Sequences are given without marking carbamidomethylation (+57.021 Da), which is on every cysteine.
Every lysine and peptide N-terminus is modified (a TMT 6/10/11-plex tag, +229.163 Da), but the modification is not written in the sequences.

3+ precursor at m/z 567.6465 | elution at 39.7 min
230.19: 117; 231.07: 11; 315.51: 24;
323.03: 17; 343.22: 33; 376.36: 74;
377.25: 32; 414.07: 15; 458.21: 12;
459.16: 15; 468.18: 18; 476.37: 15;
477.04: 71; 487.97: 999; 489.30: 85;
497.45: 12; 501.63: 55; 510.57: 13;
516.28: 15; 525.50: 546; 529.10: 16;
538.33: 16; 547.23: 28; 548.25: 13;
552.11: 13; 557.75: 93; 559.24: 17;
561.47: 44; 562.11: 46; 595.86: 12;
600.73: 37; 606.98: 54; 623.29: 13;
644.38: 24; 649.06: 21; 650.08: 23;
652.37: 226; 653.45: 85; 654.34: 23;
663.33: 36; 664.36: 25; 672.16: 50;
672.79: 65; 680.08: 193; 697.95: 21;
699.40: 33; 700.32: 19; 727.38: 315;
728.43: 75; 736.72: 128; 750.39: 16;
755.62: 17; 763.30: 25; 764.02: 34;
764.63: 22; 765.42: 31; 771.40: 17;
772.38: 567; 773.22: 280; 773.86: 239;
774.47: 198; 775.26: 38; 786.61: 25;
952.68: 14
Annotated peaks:
376.36,y1 +K
489.30,y2 +L
652.37,y3 +Y
487.97,y6^2+ +GQD[Cation:Na]
600.73,y8^2+ +PE
644.38,y9^2+ +S
680.08,y10^2+ +A
343.22,b1 +I
727.38,b5
525.50,b8^2+ +GQD[Cation:Na]
606.98,b9^2+ +Y
663.33,b10^2+ +L
772.38,y4-NH3
653.45,y3 isotope
728.43,b5 isotope
773.22,y4-NH3 isotope
Putative IDs:
* IASPEGQDYLK with a sodium ion in place of a proton (+21.982 Da) (unlocalised) | fairly high
Precursor neutral mass: 1699.918 Da

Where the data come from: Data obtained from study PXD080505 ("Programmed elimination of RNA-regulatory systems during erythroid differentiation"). The study's record names Homo sapiens and Mus musculus. The study asks how the CTLH (GID) ubiquitin ligase complex, directed by YPEL5, eliminates RNA-regulatory proteins during late erythropoiesis. These runs are the 12 basic reversed-phase fractions of one TMT-multiplexed proteomics experiment on sorted blood reticulocytes, apparently comparing mice deficient in UBE2H or MAEA (CTLH pathway components) with controls. Recorded for this sample: material: sorted blood reticulocytes; method: TMT multiplexed, SPS-MS3 with FAIMS; fraction: BPRP fraction 04. The proteins were cleaved with trypsin. Fragmentation by CID. Fragment tolerance: 0.5 m/z.